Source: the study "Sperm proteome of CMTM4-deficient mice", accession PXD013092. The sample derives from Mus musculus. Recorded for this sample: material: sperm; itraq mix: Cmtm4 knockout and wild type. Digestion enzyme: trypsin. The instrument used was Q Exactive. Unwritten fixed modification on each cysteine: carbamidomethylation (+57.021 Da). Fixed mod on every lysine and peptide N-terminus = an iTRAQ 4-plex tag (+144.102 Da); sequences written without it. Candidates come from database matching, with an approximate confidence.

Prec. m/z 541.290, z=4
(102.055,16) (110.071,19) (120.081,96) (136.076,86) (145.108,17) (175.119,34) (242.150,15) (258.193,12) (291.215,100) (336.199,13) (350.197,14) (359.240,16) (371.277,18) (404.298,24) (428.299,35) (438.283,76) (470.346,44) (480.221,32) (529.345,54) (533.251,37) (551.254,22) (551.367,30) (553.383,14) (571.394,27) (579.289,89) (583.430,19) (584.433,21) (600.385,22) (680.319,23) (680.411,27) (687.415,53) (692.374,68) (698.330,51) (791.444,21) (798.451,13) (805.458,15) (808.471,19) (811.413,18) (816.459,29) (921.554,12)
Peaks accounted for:
mz,ion
102.055,Imm-E
120.081,Imm-F
145.108,whole tag
291.215,y1
438.283,y2
533.251,b4-H2O
551.367,y3
680.319,b5-H2O
680.411,y4
698.330,b5
791.444,y5-NH3
808.471,y5
811.413,b6
921.554,y6
Proposed sequence: MSSTFIGNSTAIQELFK
Conf.: 70%
Other possibilities: M[Oxidation]ASTFIGNSTAIQELFK (confidence 10%); M[Oxidation]SATFIGNSTAIQELFK (confidence 5%)
Measured neutral mass: 2161.131 Da